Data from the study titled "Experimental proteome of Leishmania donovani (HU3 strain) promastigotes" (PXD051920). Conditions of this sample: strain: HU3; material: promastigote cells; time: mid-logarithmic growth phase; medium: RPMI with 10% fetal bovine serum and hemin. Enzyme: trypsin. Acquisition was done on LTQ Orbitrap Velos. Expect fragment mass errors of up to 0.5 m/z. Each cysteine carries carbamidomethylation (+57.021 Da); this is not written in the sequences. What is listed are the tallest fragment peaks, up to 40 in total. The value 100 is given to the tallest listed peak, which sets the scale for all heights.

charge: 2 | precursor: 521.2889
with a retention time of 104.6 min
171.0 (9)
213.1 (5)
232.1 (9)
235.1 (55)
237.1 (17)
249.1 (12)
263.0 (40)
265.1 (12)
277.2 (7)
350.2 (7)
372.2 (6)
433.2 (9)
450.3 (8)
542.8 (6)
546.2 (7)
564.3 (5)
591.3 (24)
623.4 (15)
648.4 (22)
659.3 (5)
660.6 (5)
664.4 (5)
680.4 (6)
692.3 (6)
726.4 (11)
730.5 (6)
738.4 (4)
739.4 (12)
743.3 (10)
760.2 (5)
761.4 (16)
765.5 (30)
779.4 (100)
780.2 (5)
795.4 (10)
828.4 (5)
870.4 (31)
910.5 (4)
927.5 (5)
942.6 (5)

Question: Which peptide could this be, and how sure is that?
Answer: VYSTPSLFK
Est. probability: 99%

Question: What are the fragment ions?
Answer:
235.1: a2
263.0: b2
277.2: y2-NH3
350.2: b3
433.2: b4-H2O
591.3: y5
692.3: y6
730.5: b7-H2O
761.4: y7-H2O
779.4: y7
780.2: y7 isotope
942.6: y8

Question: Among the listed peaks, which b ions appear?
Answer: b2 and b3.

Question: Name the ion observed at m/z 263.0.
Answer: m/z: 263.0 | Ion: b2 | Description: the first 2 residues (VY), charge 1+

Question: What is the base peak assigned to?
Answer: mz=779.4; ion=y7; description=the last 7 residues (STPSLFK), charge 1+

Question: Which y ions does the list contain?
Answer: y5, y6, y7 and y8.